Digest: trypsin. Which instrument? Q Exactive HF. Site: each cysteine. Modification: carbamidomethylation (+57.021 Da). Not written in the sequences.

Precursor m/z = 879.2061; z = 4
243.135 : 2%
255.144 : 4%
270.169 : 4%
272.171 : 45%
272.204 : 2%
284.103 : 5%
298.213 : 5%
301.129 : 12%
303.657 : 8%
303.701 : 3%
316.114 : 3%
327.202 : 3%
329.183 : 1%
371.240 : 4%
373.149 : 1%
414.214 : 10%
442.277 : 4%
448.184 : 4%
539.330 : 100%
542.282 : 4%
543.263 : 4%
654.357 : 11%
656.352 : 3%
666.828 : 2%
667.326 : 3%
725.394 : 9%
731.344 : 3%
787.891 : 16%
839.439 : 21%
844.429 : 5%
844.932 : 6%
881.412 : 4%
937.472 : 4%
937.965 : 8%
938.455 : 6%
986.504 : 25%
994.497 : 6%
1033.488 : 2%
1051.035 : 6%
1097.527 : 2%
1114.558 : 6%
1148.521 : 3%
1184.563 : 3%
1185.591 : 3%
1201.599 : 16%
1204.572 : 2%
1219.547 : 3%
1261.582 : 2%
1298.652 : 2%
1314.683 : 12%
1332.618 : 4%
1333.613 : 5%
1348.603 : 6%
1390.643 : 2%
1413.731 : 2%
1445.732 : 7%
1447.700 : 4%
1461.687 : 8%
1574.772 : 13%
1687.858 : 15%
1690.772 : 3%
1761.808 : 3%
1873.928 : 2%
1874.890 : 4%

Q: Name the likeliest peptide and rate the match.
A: LLAEDIENDRYIEIWNIVLSQFNADPAVPR
Assignment confidence: very strong, 99%

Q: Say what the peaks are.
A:
| m/z | ion |
|---|---|
| 243.14 | internal IE |
| 255.14 | y2-17 |
| 270.17 | y5(2+) |
| 272.17 | y2 |
| 298.21 | b3 |
| 301.13 | internal WN |
| 316.11 | internal AED |
| 327.20 | internal NIV |
| 329.18 | internal LSQ |
| 371.24 | y3 |
| 414.21 | internal IWN |
| 442.28 | y4 |
| 448.18 | internal FNAD |
| 539.33 | y5 |
| 542.28 | b5 |
| 654.36 | y6 |
| 666.83 | b11(2+) |
| 725.39 | y7 |
| 787.89 | b13(2+) |
| 839.44 | y8 |
| 844.43 | b14(2+) |
| 844.93 | b14(2+)+i |
| 937.47 | b15(2+) |
| 986.50 | y9 |
| 994.50 | b16(2+) |
| 1051.04 | b17(2+) |
| 1097.53 | y10-17 |
| 1114.56 | y10 |
| 1184.56 | y11-17 |
| 1201.60 | y11 |
| 1314.68 | y12 |
| 1445.73 | b12 |
| 1574.77 | b13 |
| 1687.86 | b14 |
| 1873.93 | b15 |